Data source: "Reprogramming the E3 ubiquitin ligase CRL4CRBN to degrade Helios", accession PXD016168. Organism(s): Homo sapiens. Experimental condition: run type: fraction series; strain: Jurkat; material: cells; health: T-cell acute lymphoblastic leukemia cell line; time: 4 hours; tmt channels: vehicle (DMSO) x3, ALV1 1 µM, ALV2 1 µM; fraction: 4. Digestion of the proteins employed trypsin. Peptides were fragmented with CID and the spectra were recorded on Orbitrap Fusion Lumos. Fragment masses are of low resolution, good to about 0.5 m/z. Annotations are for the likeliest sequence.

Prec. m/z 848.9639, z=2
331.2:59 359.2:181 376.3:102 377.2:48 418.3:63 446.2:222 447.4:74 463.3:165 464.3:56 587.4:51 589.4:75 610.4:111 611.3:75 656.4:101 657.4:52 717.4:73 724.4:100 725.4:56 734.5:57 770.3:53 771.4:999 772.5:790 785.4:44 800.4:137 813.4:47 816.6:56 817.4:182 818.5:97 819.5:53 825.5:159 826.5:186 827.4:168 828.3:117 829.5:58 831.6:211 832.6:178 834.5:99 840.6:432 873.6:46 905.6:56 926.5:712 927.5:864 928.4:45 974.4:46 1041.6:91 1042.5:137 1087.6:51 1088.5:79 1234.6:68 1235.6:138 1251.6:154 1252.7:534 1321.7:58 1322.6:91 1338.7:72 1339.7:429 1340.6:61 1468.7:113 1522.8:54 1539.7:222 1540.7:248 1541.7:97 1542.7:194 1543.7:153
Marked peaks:
mz,ion
376.3,y1
463.3,y2
610.4,y3
724.4,y4
825.5,y5
926.5,y6
1041.6,y7
1251.6,y9
1338.7,y10
359.2,b1
446.2,b2
656.4,b4
771.4,b5
1087.6,b8
1234.6,b9
331.2,a1
418.3,a2
447.4,b2 iso1
464.3,y2 iso1
657.4,b4 iso1
725.4,y4 iso1
Peptide candidates:
1) [TMT6plex]-ESPLDTTNFSK[TMT6plex], probability 99%
Modified residues: a TMT 6/10/11-plex tag on the N-terminus and a TMT 6/10/11-plex tag on K11 | Calculated monoisotopic mass: 1695.9085 Da | Error: +2.8 ppm | Intensity explained: 34% | Cleavages seen: 9 of 10 | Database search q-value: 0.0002 | Protein match: DNA polymerase iota (POLI, Q9UNA4) | Protein positions: 501-511 | Protein's organism: Homo sapiens | Measured neutral mass: 1695.913 Da